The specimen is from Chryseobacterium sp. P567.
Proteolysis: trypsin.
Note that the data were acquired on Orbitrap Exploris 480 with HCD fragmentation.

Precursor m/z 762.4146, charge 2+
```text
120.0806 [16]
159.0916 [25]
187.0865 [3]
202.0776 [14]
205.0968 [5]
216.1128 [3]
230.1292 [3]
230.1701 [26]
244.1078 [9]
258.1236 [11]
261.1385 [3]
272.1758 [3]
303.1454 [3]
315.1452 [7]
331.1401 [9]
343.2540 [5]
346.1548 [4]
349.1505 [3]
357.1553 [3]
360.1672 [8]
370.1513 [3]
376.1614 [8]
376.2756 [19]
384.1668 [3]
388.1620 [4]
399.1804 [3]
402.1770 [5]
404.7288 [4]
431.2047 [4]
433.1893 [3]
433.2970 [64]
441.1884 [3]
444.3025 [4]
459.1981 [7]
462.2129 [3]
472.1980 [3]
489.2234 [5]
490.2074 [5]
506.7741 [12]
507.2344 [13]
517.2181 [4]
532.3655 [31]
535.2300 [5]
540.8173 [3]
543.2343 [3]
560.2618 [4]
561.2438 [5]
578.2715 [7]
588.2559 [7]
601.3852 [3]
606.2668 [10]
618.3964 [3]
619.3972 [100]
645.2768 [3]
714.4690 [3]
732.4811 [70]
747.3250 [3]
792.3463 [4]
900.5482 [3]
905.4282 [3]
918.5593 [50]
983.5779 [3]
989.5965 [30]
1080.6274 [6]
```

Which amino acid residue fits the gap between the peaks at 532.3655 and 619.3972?
Observed 87.0317, residue mass 87.0320, matched to serine (S).

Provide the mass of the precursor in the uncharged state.
From (m/z − 1.00728) × 2 we get 1522.815 Da.

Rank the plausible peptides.
FGSGWAWLSVGK[TMT6plex]
Reliability: confident
Alternative assignments: nothing close

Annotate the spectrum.
| m/z | ion |
|---|---|
| 376.28 | y1 |
| 433.30 | y2 |
| 532.37 | y3 |
| 619.40 | y4 |
| 732.48 | y5 |
| 918.56 | y6 |
| 989.60 | y7 |
| 205.10 | b2 |
| 349.15 | b4 |
| 535.23 | b5 |
| 606.27 | b6 |
| 792.35 | b7 |
| 905.43 | b8 |
| 601.39 | y4-H2O |
| 714.47 | y5-H2O |
| 900.55 | y6-H2O |
| 187.09 | b2-H2O |
| 331.14 | b4-H2O |
| 517.22 | b5-H2O |
| 588.26 | b6-H2O |
| 507.23 | a5 |
| 578.27 | a6 |
| 216.11 | GW-CO internal |
| 230.13 | WA-CO internal |
| 244.11 | GW internal |
| 258.12 | WA internal |
| 315.15 | GWA internal |
| 388.16 | GSGW internal |
| 402.18 | SGWA internal |
| 120.08 | F immonium |
| 159.09 | W immonium |
| 230.17 | cleaved tag |

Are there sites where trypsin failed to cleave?
No missed sites.

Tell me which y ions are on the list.
y1, y2, y3, y4, y5, y6 and y7.

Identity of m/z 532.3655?
Assignment for m/z 532.3655: y3, i.e. the last 3 residues (VGK), charge 1+.

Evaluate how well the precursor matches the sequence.
The theoretical m/z is 762.4140, which gives an error of +0.7 ppm.